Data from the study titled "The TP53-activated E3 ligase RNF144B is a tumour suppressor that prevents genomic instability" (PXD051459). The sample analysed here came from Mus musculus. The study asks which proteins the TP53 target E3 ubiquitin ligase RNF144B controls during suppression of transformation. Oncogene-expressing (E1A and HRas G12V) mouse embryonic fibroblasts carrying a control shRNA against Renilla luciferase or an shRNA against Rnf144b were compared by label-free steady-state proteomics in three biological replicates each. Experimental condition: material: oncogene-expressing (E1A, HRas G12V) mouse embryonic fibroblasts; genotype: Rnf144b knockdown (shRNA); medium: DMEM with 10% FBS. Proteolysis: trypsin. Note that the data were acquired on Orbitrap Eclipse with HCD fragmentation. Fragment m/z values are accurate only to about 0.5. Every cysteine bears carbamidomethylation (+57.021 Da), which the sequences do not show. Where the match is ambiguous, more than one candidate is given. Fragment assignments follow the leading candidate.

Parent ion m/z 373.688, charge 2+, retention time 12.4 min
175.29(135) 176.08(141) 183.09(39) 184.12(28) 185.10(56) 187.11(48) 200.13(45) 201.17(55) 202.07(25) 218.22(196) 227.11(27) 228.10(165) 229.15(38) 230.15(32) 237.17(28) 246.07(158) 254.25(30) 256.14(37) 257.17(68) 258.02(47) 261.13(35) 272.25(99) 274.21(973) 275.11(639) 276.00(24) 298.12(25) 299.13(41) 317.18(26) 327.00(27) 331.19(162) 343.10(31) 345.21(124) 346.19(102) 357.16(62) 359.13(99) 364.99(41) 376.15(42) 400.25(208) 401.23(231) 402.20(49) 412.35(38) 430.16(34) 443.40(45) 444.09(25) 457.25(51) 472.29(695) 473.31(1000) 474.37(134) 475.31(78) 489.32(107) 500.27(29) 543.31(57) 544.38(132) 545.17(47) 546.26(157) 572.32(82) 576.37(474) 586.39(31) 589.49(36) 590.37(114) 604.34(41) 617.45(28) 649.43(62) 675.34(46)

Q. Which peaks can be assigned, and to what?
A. 546.26: y5, 675.34: y6 +E, 201.17: b2 +AE, 272.25: b3 +A, 401.23: b4 +E, 472.29: b5 +A, 257.17: y2-H2O, 457.25: y4-H2O, 183.09: b2-H2O, 254.25: b3-H2O, 572.32: a6, 402.20: b4 13C

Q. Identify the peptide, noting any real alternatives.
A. AEAEAQK (confidence 0.98)

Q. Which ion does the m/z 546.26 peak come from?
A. The ion y5 gives the peak at m/z 546.26; it corresponds to the last 5 residues (AEAQK), charge 1+.

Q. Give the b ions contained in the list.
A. b2, b3, b4 and b5.

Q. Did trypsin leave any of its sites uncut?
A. Zero.

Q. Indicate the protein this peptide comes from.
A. RNA-binding Raly-like protein (Ralyl, Q8BTF8), residues 228 to 234; the same sequence is also encoded elsewhere (other genes: 2).